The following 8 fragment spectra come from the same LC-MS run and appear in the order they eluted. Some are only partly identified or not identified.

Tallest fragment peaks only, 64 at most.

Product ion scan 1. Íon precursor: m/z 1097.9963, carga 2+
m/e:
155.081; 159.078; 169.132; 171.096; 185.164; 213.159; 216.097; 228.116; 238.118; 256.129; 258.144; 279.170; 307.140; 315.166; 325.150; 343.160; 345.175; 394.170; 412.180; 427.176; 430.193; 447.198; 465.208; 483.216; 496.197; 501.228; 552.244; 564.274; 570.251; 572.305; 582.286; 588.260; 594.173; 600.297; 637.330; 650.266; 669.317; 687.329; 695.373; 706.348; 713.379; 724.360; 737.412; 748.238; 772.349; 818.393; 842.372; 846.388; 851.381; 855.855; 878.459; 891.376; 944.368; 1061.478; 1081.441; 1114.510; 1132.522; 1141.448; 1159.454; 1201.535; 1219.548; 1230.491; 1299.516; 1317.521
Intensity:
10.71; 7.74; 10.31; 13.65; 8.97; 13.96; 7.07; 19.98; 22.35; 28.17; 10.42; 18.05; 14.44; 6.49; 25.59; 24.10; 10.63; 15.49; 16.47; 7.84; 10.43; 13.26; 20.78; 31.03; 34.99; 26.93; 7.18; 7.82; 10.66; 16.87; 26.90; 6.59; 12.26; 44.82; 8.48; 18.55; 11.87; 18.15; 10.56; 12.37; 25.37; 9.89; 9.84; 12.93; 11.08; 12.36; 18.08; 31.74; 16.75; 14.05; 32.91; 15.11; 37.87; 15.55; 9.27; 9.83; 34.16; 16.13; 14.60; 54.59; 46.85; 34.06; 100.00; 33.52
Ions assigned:
b_13-H2O: 1299.52
b_13-H3PO4: 1219.55
b_9: 944.37
b_5-H3PO4: 496.20
b_12-H3PO4: 1132.52
b_12: 1230.49
b_13: 1317.52
y_9: 878.46
b_9-H3PO4: 846.39
int(ASP): 256.13
int(PGTSSA): 501.23
int(SPGT): 343.16
int(ASP-H2O): 238.12
b_7-H3PO4: 650.27
y_2: 279.17
b_11-H2O: 1141.45
b_11-H3PO4: 1061.48
b_11: 1159.45
int(VL): 213.16
b_7: 748.24
b_5: 594.17
int(PG): 155.08
int(SSAV): 345.18
int(PGTSS): 430.19
int(SAV): 258.14
int(VL-CO): 185.16
b_4: 427.18
int(AS): 159.08
int(SQ): 216.10
int(VSQ): 315.17
Top candidate: SMAHS(ph)PGPVSQASPGTSSAVLF - very likely
Modifications: phosphorylation on S5; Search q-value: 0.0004; Protein's organism: Homo sapiens; Observed mass: 2193.978 Da; Order taken from the database: S1-H4, P6-G7, P8-V9, S10-Q11, P14-V20, L21-F22

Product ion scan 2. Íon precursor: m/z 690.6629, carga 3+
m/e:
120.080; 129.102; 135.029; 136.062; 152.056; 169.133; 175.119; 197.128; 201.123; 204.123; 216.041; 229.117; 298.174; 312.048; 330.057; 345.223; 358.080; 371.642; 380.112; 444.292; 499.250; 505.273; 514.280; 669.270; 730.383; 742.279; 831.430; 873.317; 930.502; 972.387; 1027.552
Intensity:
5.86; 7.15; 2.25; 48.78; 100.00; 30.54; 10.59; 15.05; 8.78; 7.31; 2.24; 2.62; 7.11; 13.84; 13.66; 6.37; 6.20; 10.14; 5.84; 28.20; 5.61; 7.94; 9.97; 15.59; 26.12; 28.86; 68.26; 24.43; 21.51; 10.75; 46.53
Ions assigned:
y_8: 831.43
y_10: 1027.55
int(PV-CO): 169.13
b_6: 742.28
y_4: 444.29
y_7: 730.38
b_7: 873.32
y_9: 930.50
int(PV): 197.13
b_8: 972.39
y_1: 175.12
y_10^2: 514.28
int(SI): 201.12
y_10-H2O^2: 505.27
int(PVT): 298.17
y_3: 345.22
int(NY(ph)): 358.08
b_5: 499.25
imm. Y(ph): 216.04
Top candidate: PSSINY(ph)MVAPVTGNDVGIR - very likely
Modifications: phosphorylation on Y6; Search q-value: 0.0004; Protein's organism: Homo sapiens; Observed mass: 2068.967 Da; Order taken from the database: P1-N5, G13-D15, G17-I18

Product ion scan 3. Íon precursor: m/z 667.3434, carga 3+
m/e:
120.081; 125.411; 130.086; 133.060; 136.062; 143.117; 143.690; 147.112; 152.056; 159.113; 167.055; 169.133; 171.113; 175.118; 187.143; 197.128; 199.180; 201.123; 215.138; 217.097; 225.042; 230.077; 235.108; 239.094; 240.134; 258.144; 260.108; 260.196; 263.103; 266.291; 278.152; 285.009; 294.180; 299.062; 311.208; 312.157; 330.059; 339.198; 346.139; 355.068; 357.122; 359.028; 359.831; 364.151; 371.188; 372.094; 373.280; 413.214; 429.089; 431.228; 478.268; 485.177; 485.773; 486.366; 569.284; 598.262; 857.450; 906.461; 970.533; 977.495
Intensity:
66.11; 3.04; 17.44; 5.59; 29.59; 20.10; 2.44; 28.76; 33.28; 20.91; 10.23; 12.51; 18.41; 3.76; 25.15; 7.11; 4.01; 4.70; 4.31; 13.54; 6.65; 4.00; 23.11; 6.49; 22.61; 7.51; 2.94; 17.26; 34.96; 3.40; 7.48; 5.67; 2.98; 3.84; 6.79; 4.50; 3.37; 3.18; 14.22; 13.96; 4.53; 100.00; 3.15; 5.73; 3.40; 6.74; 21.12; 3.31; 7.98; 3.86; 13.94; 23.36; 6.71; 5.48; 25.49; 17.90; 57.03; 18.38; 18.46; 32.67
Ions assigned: -
Top candidate: no confident match
Observed mass: 1999.008 Da

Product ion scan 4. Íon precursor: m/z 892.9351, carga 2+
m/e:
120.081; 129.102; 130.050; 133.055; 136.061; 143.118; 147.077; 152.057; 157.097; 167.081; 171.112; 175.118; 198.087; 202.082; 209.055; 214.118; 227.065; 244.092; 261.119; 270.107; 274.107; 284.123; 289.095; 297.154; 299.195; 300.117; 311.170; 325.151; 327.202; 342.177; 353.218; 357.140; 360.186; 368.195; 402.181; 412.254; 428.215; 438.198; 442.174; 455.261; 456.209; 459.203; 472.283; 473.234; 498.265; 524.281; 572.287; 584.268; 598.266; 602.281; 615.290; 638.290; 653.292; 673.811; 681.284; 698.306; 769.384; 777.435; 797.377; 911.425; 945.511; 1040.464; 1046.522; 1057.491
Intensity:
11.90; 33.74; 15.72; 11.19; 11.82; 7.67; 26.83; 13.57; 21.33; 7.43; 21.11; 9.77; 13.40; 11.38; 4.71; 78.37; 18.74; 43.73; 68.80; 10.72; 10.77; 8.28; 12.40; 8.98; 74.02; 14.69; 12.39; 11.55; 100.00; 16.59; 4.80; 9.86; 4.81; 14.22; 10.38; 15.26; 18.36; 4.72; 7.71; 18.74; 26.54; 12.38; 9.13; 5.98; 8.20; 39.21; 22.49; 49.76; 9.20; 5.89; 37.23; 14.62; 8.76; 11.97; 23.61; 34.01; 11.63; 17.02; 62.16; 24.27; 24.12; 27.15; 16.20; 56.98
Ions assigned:
b_3: 327.20
b_2: 214.12
y_2: 261.12
y_10: 1057.49
int(PSDGVQ): 584.27
y_2-NH3: 244.09
b_5: 615.29
a_1: 129.10
y_10-NH3: 1040.46
y_1: 147.08
int(PSDGV): 456.21
b_1: 157.10
b_4: 455.26
y_3-H2O: 342.18
y_1-NH3: 130.05
int(PSD): 300.12
int(GLQC(cam)): 459.20
int(LQC(cam)): 402.18
int(PSDG): 357.14
b_5-NH3: 598.27
y_3: 360.19
Top candidate: (carb)-LGLQC(cam)LPSDGVQNVNQ - very likely
Modifications: carbamylation on the N-terminus and carbamidomethylation on C5; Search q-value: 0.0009; Protein's organism: Homo sapiens; Observed mass: 1783.856 Da; Order taken from the database: P7-N13

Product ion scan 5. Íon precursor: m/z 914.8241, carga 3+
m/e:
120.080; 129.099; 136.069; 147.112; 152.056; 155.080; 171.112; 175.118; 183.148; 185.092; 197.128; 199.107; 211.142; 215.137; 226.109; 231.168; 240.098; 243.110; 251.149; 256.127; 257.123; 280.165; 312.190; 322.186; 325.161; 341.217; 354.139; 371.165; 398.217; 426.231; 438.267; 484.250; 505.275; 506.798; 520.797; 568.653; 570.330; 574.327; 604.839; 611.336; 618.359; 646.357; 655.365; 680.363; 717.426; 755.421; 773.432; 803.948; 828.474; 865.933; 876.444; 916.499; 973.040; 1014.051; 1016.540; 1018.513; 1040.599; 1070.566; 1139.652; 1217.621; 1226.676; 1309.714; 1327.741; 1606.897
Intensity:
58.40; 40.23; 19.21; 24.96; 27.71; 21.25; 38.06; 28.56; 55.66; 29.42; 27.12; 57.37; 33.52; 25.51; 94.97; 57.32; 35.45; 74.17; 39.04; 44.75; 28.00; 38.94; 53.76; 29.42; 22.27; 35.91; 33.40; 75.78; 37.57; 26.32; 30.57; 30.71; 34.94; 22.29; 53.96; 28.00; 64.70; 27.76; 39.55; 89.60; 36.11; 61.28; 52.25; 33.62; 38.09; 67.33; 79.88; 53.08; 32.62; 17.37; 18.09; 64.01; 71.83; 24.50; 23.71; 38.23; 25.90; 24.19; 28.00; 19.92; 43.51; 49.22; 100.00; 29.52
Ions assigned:
b_13: 1327.74
b_7: 773.43
int(NQQ): 371.17
int(NQ): 243.11
b_19-H3PO4^2: 973.04
b_7-H2O: 755.42
b_11^2: 570.33
b_18-H3PO4^2: 916.50
b_2: 199.11
y_2: 231.17
int(PL-CO): 183.15
b_10^2: 520.80
b_3: 312.19
b_16-H3PO4^2: 803.95
b_13-H2O^2: 655.37
b_13-H2O: 1309.71
b_12: 1226.68
b_12-H2O^2: 604.84
int(LH): 251.15
a_2: 171.11
b_6-H2O: 618.36
y_3-H2O: 341.22
b_5-H2O: 505.28
int(PL): 211.14
int(NQQL): 484.25
int(LPNL): 438.27
b_16-H3PO4: 1606.90
int(QQ): 257.12
b_11: 1139.65
b_10: 1040.60
int(PG): 155.08
Top candidate: TPLPNLHPGLVSTPIS(ph)PQLVNQQLV - likely or TPLPNLHPGLVST(ph)PISPQLVNQQLV - long shot or TPLPNLHPGLVS(ph)TPISPQLVNQQLV - long shot
The fragments leave the site open.
Protein's organism: Homo sapiens; Observed mass: 2741.450 Da

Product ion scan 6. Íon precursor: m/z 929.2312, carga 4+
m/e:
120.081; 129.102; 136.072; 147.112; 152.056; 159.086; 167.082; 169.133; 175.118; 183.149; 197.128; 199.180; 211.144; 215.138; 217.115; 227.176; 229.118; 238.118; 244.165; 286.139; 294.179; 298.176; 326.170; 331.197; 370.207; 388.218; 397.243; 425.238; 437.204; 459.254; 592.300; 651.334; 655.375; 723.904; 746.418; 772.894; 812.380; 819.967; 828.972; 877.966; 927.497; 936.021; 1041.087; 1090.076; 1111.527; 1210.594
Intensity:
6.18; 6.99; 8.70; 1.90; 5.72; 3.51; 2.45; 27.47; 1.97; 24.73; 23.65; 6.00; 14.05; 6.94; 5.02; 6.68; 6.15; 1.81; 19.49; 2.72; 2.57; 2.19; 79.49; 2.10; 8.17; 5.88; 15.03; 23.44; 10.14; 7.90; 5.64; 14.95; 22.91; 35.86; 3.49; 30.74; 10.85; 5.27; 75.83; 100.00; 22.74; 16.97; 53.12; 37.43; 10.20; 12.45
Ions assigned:
y_17^2: 877.97
int(EVP): 326.17
y_17-H3PO4^2: 828.97
y_21-H3PO4^2: 1041.09
y_21^2: 1090.08
y_15-H3PO4^2: 723.90
y_15^2: 772.89
int(VP-CO): 169.13
int(PL-CO): 183.15
int(VP): 197.13
int(EVPV): 425.24
y_7: 655.38
y_18^2: 927.50
y_2: 244.17
y_19-H3PO4^2: 936.02
int(PVEPLD): 651.33
int(PL): 211.14
b_11: 1210.59
b_7: 812.38
b_10: 1111.53
y_4-H2O: 370.21
y_5: 459.25
y_1-H2O: 129.10
int(TI): 215.14
b_2: 227.18
int(EV): 229.12
a_2: 199.18
y_4: 388.22
b_5: 592.30
int(GEV): 286.14
int(LPS): 298.18
y_3: 331.20
y_1: 147.11
Top candidate: LLYSDYGIGEVPVEPLDVPLPSTIRPAS(ph)PVAGSPK - likely or LLYSDYGIGEVPVEPLDVPLPS(ph)TIRPASPVAGSPK - long shot
The fragments leave the site open.
Protein's organism: Homo sapiens; Observed mass: 3712.896 Da

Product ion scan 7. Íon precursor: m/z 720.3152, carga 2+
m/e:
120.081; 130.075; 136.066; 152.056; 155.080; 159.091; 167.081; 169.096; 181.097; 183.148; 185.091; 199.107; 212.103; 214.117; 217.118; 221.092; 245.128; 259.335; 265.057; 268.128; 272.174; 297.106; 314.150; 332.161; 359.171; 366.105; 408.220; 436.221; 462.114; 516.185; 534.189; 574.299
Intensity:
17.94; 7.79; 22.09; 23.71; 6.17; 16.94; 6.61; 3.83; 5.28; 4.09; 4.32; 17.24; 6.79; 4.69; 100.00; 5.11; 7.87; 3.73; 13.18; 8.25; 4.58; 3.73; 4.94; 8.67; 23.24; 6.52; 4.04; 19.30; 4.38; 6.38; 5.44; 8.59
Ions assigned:
y_2: 217.12
int(PFN): 359.17
b_5-H3PO4: 436.22
imm. F: 120.08
y_2-H2O: 199.11
b_2: 265.06
int(PFS): 332.16
b_3-H3PO4: 268.13
int(PF): 245.13
int(NP): 212.10
b_2-H3PO4: 167.08
b_3: 366.11
b_5-H2O: 516.19
b_5: 534.19
int(PFS-H2O): 314.15
int(SP): 185.09
int(PA): 169.10
Top candidate: S(ph)PTPAPFSPFNPT - toss-up or SPT(ph)PAPFSPFNPT - long shot
The fragments leave the site open.
Observed mass: 1438.616 Da

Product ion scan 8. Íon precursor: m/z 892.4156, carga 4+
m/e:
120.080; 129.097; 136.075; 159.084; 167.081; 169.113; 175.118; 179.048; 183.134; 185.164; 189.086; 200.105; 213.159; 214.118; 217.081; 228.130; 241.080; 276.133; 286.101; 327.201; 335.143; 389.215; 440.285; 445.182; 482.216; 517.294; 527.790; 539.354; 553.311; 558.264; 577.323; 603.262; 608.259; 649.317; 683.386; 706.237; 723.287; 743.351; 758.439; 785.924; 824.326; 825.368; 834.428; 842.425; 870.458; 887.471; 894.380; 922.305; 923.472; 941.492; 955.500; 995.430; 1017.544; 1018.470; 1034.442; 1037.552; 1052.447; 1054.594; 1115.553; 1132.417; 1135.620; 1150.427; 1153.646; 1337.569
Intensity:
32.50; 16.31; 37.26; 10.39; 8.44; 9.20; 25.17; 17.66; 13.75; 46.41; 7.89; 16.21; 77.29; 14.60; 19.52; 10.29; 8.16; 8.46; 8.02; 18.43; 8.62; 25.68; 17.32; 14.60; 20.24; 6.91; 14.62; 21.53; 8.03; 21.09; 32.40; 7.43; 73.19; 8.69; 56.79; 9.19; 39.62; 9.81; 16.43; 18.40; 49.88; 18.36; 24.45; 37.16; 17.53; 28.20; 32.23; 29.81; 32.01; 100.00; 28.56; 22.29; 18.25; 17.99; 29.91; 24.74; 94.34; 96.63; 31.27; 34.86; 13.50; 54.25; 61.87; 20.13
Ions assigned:
b_9: 941.49
y_10-H3PO4: 1052.45
b_2: 213.16
y_5-H3PO4: 608.26
b_11: 1153.65
y_10: 1150.43
a_2: 185.16
imm. Y: 136.08
y_10-H2O: 1132.42
imm. F: 120.08
y_8-H3PO4: 894.38
b_9-H2O: 923.47
y_1: 175.12
b_10-NH3: 1037.55
y_9-H3PO4: 995.43
b_5: 539.35
y_3: 482.22
int(SE): 217.08
int(LVN): 327.20
b_8: 870.46
int(LVNL): 440.29
int(GAA): 200.11
int(VN): 214.12
b_11-H2O: 1135.62
y_5: 706.24
int(SE-CO): 189.09
Top candidate: VLVNLSEDALVLSSEEGAAAYN(deam)GIGTATNGS(ph)FC(cam)R - very likely
Modifications: deamidation on N22, phosphorylation on S31 and carbamidomethylation on C33; Protein's organism: Homo sapiens; Observed mass: 3565.633 Da; Order taken from the database: V1-L2, V3-L5, S6-D8, L10-V11, L12-I24, G25-N29, G30-S31, F32-C33

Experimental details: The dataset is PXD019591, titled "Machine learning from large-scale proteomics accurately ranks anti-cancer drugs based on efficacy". The sample was sourced from Homo sapiens. Sample conditions: material: cancer cell line. The proteins underwent trypsin digestion. MS/MS acquired on Q Exactive Plus.